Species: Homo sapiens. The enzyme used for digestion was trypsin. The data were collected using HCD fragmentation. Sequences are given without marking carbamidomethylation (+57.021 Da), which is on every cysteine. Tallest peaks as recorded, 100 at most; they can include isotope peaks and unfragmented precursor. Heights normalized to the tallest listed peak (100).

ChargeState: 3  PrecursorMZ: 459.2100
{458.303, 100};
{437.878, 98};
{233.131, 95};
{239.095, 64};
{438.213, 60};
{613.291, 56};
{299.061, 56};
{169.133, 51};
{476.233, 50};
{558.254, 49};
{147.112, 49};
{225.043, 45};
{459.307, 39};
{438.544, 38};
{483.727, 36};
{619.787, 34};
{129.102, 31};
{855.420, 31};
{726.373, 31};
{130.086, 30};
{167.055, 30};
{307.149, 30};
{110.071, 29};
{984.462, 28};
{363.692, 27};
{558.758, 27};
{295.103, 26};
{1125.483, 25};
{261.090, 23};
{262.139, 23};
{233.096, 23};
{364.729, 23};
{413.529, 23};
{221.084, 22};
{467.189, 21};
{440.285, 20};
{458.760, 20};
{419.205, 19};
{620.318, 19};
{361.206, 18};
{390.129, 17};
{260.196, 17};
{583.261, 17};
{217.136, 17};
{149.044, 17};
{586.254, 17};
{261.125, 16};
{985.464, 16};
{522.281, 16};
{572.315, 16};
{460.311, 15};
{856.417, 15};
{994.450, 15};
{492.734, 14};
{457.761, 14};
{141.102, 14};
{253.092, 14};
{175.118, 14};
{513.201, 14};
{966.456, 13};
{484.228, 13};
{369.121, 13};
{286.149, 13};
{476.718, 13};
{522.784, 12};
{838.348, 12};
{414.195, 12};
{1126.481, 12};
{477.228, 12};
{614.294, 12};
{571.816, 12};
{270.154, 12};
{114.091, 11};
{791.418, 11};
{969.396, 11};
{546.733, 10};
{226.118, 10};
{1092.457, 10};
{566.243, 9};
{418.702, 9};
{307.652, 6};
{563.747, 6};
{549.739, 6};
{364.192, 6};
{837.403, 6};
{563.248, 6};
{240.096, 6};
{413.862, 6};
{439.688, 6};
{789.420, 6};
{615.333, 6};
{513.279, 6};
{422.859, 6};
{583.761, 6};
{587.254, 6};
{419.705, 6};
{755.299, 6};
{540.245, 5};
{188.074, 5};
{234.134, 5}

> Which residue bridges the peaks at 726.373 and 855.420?
The two peaks differ by 129.047; this matches glutamate (E), residue mass 129.043.

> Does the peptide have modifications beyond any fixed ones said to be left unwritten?
Yes, the peptide bears oxidation on M1.

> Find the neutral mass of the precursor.
The value is 1374.608 Da, the product of (m/z − 1.00728) and 3.

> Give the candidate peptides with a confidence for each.
M[Oxidation]IMEELHDVDK
Certainty: firm
Not ruled out: n/a

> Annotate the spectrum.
{"147.112": "y1", "262.139": "y2", "361.206": "y3", "476.233": "y4", "613.291": "y5", "307.149": "y5 2+", "726.373": "y6", "363.692": "y6 2+", "855.420": "y7", "984.462": "y8", "492.734": "y8 2+", "558.254": "y9 2+", "261.125": "b2", "129.102": "y1-H2O", "130.086": "y1-NH3", "837.403": "y7-H2O", "419.205": "y7-H2O 2+", "966.456": "y8-H2O", "483.727": "y8-H2O 2+", "549.739": "y9-NH3 2+", "586.254": "b5-CH4SO", "233.131": "a2", "437.878": "precursor-CH4SO 3+", "390.129": "internal-MEE", "467.189": "internal-HDVD", "110.071": "H immonium", "234.134": "a2 iso1", "307.652": "y5 2+ iso1", "364.192": "y6 2+ iso1", "419.705": "y7-H2O 2+ iso1", "438.213": "precursor-CH4SO 3+ iso1", "438.544": "precursor-CH4SO 3+ iso2", "484.228": "y8-H2O 2+ iso1", "558.758": "y9 2+ iso1", "587.254": "b5-CH4SO iso1", "614.294": "y5 iso1", "856.417": "y7 iso1", "985.464": "y8 iso1"}

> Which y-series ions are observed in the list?
y1, y2, y3, y4, y5, y6, y7, y8 and y9.